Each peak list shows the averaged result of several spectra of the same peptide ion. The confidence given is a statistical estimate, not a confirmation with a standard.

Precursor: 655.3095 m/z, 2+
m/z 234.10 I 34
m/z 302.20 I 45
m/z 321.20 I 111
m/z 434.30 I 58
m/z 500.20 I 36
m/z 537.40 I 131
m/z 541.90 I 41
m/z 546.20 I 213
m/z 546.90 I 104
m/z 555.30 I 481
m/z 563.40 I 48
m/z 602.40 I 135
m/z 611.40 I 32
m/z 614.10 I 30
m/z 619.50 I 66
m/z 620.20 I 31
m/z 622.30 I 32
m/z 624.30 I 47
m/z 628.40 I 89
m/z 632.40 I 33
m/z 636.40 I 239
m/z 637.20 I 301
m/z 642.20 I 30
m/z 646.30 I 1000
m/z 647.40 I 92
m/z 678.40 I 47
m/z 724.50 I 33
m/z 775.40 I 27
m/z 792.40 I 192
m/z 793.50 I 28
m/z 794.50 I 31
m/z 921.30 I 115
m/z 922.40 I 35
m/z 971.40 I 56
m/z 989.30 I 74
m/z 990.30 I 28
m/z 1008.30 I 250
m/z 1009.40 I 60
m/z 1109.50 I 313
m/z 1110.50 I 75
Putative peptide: SLTSENDELSSK (firm, 99%)
Calculated mass: 1308.6045 Da | Protein: Intracellular protein transport protein uso1 (uso1, Q09857) | Species: Schizosaccharomyces pombe | Order not shown by the fragments: S1-L2, S11-K12
Marked peaks:
m/z 234.10 I 34 y2
m/z 302.20 I 45 b3
m/z 321.20 I 111 y3
m/z 434.30 I 58 y4
m/z 500.20 I 36 b5-H2O
m/z 537.40 I 131 n/a
m/z 541.90 I 41 n/a
m/z 546.20 I 213 y5-NH3 or y10-H2O++
m/z 546.90 I 104 n/a
m/z 555.30 I 481 y10++
m/z 563.40 I 48 y5
m/z 602.40 I 135 n/a
m/z 611.40 I 32 n/a
m/z 614.10 I 30 n/a
m/z 619.50 I 66 n/a
m/z 620.20 I 31 n/a
m/z 622.30 I 32 n/a
m/z 624.30 I 47 n/a
m/z 628.40 I 89 n/a
m/z 632.40 I 33 b6
m/z 636.40 I 239 n/a
m/z 637.20 I 301 n/a
m/z 642.20 I 30 n/a
m/z 646.30 I 1000 parent-H2O++
m/z 647.40 I 92 n/a
m/z 678.40 I 47 y6
m/z 724.50 I 33 n/a
m/z 775.40 I 27 y7-NH3
m/z 792.40 I 192 y7
m/z 793.50 I 28 y7 M+1
m/z 794.50 I 31 n/a
m/z 921.30 I 115 y8
m/z 922.40 I 35 y8 M+1
m/z 971.40 I 56 b9-H2O
m/z 989.30 I 74 n/a
m/z 990.30 I 28 n/a
m/z 1008.30 I 250 y9
m/z 1009.40 I 60 y9 M+1
m/z 1109.50 I 313 y10
m/z 1110.50 I 75 y10 M+1

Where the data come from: Sample organism: Schizosaccharomyces pombe. For these spectra the fragmentation method was CID. Fragment m/z values are accurate only to about 0.5.